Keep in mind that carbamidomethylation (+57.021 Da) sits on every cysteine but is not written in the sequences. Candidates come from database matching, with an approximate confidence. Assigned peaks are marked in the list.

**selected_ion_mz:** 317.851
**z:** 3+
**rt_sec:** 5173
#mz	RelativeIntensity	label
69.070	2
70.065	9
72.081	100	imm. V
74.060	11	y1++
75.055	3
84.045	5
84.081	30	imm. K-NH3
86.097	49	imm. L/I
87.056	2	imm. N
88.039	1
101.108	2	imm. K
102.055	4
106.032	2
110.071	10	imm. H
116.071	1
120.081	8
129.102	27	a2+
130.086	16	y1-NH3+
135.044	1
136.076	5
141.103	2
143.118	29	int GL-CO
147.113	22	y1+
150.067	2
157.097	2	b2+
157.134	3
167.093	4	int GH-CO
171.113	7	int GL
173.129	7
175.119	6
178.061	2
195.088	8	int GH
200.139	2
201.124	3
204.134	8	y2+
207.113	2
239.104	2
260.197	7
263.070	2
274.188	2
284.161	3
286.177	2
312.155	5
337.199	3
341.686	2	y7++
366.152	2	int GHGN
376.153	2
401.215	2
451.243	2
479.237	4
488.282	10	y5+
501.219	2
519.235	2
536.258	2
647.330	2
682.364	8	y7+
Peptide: VGLGHGNLGK - highly likely, 95%
Modified residues: none; Monoisotopic mass: 950.5298 Da; Intensity explained: 76%; Precursor neutral mass: 950.531 Da; Residues the ladder does not order: V1-G2, G4-H5, G6-L8

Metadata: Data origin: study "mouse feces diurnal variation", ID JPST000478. The sample: organism: Mus musculus; material: feces. Protein cleavage by trypsin. Source instrument: Q Exactive.